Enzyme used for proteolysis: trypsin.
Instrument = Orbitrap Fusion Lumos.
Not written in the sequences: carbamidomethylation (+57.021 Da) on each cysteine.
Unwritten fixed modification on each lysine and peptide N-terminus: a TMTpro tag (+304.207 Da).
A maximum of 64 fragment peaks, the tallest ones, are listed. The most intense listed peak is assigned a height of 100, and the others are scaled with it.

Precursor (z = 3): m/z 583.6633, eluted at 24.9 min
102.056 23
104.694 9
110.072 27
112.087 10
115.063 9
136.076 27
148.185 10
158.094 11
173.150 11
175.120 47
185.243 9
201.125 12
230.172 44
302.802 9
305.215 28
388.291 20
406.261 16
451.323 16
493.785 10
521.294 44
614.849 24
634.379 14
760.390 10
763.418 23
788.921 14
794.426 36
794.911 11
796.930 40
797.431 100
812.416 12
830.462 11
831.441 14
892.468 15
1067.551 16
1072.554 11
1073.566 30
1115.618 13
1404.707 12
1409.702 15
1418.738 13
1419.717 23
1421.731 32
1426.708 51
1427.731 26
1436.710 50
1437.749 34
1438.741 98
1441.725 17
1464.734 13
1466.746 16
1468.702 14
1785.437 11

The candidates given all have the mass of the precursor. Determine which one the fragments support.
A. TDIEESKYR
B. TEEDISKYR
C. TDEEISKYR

TDIEESKYR, labeled A. b and y ions matched in the spectrum: 9 for A, 3 for B and 5 for C.

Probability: 0.99
Peak annotations: 175.12: y1+ | 521.29: b2+ | 305.22: intact tag | 136.08: immonium Y | 614.85: y7++ | 102.06: immonium E | 763.42: b4+ | 406.26: b1+ | 892.47: b5+ | 634.38: b3+ | 1115.62: y6+ | 158.09: y1-NH3+ | 112.09: immonium R-NH3 | 493.79: y5++